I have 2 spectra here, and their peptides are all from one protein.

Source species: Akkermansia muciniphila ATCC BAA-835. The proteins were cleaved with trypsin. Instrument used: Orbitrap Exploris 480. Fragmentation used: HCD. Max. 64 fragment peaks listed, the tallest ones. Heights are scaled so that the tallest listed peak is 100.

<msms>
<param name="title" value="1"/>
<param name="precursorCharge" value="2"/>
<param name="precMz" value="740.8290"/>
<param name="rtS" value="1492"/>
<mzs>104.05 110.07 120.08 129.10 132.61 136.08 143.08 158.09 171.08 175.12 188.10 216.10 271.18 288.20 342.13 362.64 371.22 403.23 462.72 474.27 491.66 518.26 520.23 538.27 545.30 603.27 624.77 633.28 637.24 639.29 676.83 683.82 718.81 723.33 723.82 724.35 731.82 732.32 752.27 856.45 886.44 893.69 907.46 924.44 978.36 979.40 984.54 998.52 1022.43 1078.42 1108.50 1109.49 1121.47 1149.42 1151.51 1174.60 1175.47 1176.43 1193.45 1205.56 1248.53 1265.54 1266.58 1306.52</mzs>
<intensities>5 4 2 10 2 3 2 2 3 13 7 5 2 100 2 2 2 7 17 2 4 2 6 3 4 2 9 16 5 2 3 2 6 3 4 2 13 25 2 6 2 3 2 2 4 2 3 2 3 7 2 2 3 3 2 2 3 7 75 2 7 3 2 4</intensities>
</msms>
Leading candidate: NTPEDCFRDDLR - very strong, 99%
Matched peaks: 120.08 = imm. F | 158.09 = y_1-NH3 | 175.12 = y_1 | 188.10 = a_2 | 216.10 = b_2 | 271.18 = y_2-NH3 | 288.20 = y_2 | 342.13 = internal PED | 403.23 = y_3 | 462.72 = y_7++ | 518.26 = y_4 | 520.23 = y_8++ | 624.77 = y_10-NH3++ | 633.28 = y_10++ | 731.82 = prec-H2O++ | 732.32 = prec-NH3++ | 924.44 = y_7 | 1022.43 = y_8-NH3 | 1078.42 = b_9 | 1176.43 = b_10-NH3 | 1193.45 = b_10 | 1248.53 = y_10-NH3

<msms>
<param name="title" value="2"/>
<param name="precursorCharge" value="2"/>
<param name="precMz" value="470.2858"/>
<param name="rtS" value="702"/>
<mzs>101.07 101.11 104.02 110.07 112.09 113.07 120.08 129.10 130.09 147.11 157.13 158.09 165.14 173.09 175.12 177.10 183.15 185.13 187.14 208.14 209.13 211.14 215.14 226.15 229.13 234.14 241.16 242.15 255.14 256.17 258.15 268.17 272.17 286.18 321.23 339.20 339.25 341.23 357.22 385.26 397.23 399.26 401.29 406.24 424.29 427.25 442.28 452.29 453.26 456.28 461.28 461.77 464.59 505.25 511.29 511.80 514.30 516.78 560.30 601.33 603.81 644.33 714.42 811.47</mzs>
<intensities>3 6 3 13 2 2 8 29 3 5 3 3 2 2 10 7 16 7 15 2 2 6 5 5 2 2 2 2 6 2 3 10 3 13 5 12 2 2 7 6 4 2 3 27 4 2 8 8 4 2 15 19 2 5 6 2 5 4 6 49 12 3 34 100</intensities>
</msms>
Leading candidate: KPISELPR - very strong, 99%
Matched peaks: 101.11 = a_1 | 112.09 = imm. R-NH3 | 158.09 = y_1-NH3 | 175.12 = y_1 | 183.15 = internal PI-CO | 208.14 = b_2-H2O | 209.13 = b_2-NH3 | 211.14 = internal PI | 226.15 = b_2 | 255.14 = y_2-NH3 | 272.17 = y_2 | 321.23 = b_3-H2O | 385.26 = y_3 | 397.23 = y_7-H2O++ | 406.24 = y_7++ | 461.28 = prec-H2O++ | 461.77 = prec-NH3++ | 514.30 = y_4 | 601.33 = y_5 | 714.42 = y_6 | 811.47 = y_7

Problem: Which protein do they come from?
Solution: Uncharacterized protein (Amuc_0326, B2UMW0).

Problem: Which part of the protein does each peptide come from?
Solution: KPISELPR (163-170), NTPEDCFRDDLR (221-232).

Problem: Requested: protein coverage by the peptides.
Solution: 20/371 residues (5%).